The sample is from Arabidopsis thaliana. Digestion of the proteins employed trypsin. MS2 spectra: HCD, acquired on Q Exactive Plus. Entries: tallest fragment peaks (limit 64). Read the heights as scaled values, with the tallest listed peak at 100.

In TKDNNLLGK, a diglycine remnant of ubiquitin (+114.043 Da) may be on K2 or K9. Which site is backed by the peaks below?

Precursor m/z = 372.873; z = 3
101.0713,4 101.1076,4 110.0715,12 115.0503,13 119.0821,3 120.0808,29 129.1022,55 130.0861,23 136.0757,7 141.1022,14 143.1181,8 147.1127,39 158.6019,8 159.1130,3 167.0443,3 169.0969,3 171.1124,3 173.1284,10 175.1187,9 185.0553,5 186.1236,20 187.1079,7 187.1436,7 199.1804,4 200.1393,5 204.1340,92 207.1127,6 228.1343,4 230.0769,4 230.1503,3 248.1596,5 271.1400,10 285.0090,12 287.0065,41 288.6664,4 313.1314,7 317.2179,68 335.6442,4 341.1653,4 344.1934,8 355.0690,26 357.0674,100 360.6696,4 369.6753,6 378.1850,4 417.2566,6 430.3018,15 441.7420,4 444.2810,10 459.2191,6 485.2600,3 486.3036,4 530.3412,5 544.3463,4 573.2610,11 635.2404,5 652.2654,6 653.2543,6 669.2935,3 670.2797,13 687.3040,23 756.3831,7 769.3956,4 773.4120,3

The modification must be on K2, not on K9, to fit y1 at 147.1127, y2 at 204.1340 and y3 at 317.2179. site: K2 | peptide: TK(gg)DNNLLGK.

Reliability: high
Fragment matches: 101.1076 (imm(K)), 129.1022 (y1-H2O), 130.0861 (y1-NH3), 147.1127 (y1), 159.1130 (y3++), 186.1236 (y2-H2O), 187.1079 (y2-NH3), 204.1340 (y2), 317.2179 (y3), 335.6442 (b5-NH3++), 344.1934 (b2), 430.3018 (y4), 459.2191 (b3), 544.3463 (y5), 573.2610 (b4), 669.2935 (b5-H2O), 670.2797 (b5-NH3), 687.3040 (b5), 756.3831 (y7-NH3), 773.4120 (y7)